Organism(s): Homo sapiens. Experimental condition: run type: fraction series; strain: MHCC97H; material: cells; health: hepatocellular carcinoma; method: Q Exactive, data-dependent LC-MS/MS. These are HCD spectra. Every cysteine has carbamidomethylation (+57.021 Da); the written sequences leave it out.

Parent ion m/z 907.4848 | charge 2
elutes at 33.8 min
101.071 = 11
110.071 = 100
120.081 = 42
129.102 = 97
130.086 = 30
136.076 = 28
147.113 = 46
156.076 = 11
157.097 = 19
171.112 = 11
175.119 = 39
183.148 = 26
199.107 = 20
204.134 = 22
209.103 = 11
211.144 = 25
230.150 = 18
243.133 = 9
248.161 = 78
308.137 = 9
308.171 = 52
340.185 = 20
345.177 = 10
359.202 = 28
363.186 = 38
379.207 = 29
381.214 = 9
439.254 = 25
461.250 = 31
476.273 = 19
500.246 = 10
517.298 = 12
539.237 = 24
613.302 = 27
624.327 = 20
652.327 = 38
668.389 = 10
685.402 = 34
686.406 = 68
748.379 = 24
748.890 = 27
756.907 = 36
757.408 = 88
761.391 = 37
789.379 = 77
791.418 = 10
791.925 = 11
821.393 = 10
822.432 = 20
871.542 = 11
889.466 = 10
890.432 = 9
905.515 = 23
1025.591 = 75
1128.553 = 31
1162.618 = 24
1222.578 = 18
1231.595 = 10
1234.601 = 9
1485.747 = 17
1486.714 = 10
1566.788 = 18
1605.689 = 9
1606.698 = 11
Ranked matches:
1. VAHACLHPLEPLLDTK (0.99)
Monoisotopic mass: 1812.9556 Da; Bond coverage: 12 of 15; Organism: Homo sapiens
Peak assignments: 110.07 imm(H), 129.10 y_1-18, 130.09 y_1-17, 147.11 y_1, 171.11 b_2, 183.15 internal-PL-28, 209.10 internal-AH, 211.14 internal-PL, 230.15 y_2-18, 243.13 internal-LE, 248.16 y_2, 308.17 b_3, 340.19 internal-PLE, 345.18 y_3-18, 363.19 y_3, 379.21 b_4, 439.25 internal-PLLD, 476.27 y_4, 539.24 b_5, 613.30 b_11^2, 624.33 a_6, 652.33 b_6, 668.39 y_6-18, 686.41 y_6, 789.38 b_7, 822.43 y_14^2, 1025.59 y_9, 1128.55 b_10, 1566.79 b_14